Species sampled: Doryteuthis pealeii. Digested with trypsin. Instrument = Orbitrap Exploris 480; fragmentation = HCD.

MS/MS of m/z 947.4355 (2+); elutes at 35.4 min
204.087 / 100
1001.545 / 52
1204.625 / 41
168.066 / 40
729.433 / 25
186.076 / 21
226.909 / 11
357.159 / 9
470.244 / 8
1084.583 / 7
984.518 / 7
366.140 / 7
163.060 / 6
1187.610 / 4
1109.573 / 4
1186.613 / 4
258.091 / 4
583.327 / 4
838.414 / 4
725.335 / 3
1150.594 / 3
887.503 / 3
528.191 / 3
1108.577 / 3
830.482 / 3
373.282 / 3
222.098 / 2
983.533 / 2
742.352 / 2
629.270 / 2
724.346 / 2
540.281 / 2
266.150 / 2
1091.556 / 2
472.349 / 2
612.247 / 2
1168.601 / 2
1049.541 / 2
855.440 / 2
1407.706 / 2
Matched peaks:
  373.282 y3 +LLK
  472.349 y4 +V
  729.433 y6 +PC[Carbamidomethyl]
  830.482 y7 +T
  887.503 y8 +G
  629.270 b6
  742.352 b7 +L
  855.440 b8 +L
  612.247 b6-NH3
  724.346 b7-H2O
  725.335 b7-NH3
  838.414 b8-NH3
  168.066 oxonium HexNAc-2H2O
  186.076 oxonium HexNAc-H2O
  204.087 oxonium HexNAc
  366.140 oxonium HexHexNAc
  528.191 oxonium Hex2HexNAc
  1001.545 Y0
  1204.625 Y1
  1407.706 Y2
  258.091 int PC[Carbamidomethyl]
  357.159 int PC[Carbamidomethyl]V
  470.244 int PC[Carbamidomethyl]VL
  583.327 int PC[Carbamidomethyl]VLL
Best match: N[Glycan:HexNAc2Hex3]GTPC[Carbamidomethyl]VLLK
Confidence: fairly confident, 90%
Modified residues: an N-glycan of composition HexNAc2Hex3 on N1 and carbamidomethylation on C5; Monoisotopic mass: 1892.8548 Da; Mass error: +0.9 ppm; Share of listed intensity explained: 84%; Observed mass: 1892.856 Da